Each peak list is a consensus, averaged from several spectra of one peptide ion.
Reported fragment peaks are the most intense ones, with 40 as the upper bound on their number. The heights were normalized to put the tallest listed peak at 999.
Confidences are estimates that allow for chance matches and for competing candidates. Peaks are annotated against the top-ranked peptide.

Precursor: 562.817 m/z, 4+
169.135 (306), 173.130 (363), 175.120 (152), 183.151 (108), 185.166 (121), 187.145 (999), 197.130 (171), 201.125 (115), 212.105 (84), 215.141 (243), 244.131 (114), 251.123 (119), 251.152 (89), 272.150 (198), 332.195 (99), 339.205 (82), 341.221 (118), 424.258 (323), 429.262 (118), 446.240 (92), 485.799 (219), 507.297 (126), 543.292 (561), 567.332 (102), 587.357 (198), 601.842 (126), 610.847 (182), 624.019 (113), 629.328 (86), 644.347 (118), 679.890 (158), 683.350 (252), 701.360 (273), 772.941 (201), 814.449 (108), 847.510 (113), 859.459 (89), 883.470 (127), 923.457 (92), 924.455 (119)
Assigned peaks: 173.130 [int SL-CO], 187.145 [a2], 197.130 [b2-H2O], 201.125 [int SL], 212.105 [int PN], 215.141 [b2], 272.150 [y5 2+], 332.195 [y3], 339.205 [int PLQ], 446.240 [y4], 543.292 [y5], 644.347 [y6], 683.350 [y7-H2O], 701.360 [y7], 814.449 [y8], 883.470 [y9-H2O]
Sequence: TLPVGKHPLQLYSLGTPNGQK
Posterior probability: 90%
Next best: none in contention
Modified residues: none
Elemental formula: C102H166N28O29
Monoisotopic mass: 2247.2376 Da
Share of listed intensity explained: 53%
Bonds covered: 7 of 20
Protein: Disulfide-bond oxidoreductase YghU (yghU, Q46845)
Residues: 37-57
Species: Escherichia coli
Residues whose order the peaks leave open: T1-L2, P3-S13, G19-K21

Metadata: The biological material was derived from Escherichia coli. Which fragmentation method? HCD.